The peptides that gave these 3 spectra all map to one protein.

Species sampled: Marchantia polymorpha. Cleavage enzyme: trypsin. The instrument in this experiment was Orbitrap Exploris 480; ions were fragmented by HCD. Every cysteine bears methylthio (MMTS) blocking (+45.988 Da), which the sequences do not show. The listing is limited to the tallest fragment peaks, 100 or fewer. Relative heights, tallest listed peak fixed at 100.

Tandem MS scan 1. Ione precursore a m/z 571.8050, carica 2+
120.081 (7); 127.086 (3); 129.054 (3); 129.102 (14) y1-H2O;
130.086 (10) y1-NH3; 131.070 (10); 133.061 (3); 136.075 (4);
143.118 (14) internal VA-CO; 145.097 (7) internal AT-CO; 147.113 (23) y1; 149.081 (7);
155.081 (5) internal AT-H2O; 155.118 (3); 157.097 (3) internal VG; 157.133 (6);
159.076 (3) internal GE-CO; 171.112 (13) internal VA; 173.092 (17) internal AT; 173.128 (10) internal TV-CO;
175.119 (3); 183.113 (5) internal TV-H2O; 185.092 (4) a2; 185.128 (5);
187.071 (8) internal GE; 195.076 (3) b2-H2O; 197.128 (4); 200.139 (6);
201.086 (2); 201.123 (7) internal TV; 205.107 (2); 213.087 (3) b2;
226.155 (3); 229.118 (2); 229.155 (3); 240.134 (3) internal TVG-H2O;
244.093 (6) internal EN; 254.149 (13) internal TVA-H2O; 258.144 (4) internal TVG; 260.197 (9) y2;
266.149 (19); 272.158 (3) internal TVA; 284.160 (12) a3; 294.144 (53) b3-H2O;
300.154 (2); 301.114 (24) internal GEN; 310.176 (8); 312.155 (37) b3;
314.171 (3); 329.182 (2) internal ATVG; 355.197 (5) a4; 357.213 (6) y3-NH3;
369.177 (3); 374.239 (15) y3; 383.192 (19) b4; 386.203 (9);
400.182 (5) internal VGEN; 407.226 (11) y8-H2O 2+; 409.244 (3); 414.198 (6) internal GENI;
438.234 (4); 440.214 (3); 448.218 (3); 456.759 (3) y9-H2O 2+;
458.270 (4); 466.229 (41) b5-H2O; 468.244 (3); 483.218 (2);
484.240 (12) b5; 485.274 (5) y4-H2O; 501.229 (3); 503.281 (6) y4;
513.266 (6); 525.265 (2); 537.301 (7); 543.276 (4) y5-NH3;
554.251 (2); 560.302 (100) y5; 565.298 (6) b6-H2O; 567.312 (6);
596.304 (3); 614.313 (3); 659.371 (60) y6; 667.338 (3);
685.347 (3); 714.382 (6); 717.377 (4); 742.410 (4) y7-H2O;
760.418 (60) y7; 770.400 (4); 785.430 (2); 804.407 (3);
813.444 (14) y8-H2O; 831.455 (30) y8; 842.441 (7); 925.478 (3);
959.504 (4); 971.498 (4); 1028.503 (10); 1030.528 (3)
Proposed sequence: (pyro)-QTVATVGENIK
Reliability: secure, 99%

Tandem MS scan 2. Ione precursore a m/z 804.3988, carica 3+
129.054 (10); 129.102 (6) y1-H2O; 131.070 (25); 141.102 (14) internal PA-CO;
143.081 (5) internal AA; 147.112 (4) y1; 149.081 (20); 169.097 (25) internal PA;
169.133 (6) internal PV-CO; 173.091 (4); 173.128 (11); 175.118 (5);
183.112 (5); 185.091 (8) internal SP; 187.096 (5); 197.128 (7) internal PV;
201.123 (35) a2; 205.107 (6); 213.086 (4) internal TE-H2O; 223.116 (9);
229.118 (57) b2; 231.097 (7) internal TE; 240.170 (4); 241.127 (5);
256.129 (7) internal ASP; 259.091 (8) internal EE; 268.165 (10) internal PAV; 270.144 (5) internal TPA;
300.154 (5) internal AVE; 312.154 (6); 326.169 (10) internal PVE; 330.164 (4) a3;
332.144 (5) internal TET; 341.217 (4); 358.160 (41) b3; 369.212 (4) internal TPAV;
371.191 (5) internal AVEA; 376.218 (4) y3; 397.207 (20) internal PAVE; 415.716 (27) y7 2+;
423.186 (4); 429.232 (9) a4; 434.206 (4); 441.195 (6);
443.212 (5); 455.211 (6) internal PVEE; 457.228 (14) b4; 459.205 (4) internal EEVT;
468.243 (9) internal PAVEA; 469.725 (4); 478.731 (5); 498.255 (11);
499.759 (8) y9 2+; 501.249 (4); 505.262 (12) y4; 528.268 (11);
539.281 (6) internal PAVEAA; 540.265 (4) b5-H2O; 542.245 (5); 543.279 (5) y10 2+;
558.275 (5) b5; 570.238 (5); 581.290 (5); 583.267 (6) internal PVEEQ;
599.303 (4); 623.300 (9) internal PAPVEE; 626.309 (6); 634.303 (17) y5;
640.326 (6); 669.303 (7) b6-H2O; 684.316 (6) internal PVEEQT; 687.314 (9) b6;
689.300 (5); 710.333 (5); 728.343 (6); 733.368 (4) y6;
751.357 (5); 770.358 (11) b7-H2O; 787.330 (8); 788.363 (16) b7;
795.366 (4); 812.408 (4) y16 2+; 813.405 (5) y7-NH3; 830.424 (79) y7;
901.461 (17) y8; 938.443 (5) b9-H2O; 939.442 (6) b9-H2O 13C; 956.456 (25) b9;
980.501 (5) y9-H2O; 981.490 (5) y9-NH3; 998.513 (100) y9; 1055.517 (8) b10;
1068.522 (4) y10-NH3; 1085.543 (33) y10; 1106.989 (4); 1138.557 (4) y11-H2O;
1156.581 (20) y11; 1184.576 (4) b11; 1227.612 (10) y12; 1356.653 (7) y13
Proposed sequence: VEEVTETPAVEAASPAPVEEQTK
Reliability: secure, 99%

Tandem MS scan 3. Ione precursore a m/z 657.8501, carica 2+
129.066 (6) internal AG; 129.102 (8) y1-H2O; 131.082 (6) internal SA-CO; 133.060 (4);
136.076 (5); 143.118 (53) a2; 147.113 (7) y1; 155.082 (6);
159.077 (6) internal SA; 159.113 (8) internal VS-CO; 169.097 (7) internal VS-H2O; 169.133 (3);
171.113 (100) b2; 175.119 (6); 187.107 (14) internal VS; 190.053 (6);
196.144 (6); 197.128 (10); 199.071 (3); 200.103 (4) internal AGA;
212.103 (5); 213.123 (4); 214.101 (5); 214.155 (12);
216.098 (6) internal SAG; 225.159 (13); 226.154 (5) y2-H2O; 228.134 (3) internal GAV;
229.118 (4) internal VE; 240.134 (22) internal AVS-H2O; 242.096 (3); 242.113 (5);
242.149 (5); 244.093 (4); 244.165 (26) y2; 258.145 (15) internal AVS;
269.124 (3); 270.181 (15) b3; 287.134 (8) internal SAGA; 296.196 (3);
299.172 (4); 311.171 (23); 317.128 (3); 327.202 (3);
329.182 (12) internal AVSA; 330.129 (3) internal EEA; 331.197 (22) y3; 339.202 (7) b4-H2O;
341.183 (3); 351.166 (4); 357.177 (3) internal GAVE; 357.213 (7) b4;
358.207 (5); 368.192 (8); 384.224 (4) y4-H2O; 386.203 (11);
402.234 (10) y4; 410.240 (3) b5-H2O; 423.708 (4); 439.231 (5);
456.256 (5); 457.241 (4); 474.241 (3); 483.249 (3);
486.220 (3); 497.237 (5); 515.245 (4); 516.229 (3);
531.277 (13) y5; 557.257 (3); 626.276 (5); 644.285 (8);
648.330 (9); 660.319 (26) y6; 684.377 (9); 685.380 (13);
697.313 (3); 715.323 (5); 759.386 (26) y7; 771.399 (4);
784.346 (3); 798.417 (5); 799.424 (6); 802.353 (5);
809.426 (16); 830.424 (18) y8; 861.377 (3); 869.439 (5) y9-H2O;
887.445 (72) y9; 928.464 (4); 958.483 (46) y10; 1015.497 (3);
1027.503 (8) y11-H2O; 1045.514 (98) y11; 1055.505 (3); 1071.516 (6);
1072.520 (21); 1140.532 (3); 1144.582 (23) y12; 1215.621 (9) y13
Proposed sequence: VAVSAGAVEEASPK
Reliability: secure, 99%
Likely co-fragmented peptide: QIGSENPLNNAR [z=2] - y1 at 175.119; b2 at 242.149; b3 at 299.172; b4 at 386.203; y4 at 474.241; b5 at 515.245; y6 at 684.377; y7 at 798.417; y10 at 1071.516

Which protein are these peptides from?
Elongation factor Ts, mitochondrial (EFTS, A0A176WAV9).

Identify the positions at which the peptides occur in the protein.
VEEVTETPAVEAASPAPVEEQTK (943-965), QTVATVGENIK (1161-1171), VAVSAGAVEEASPK (1225-1238).

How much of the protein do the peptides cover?
The sequence coverage is 48 of 1456 residues, equal to 3%.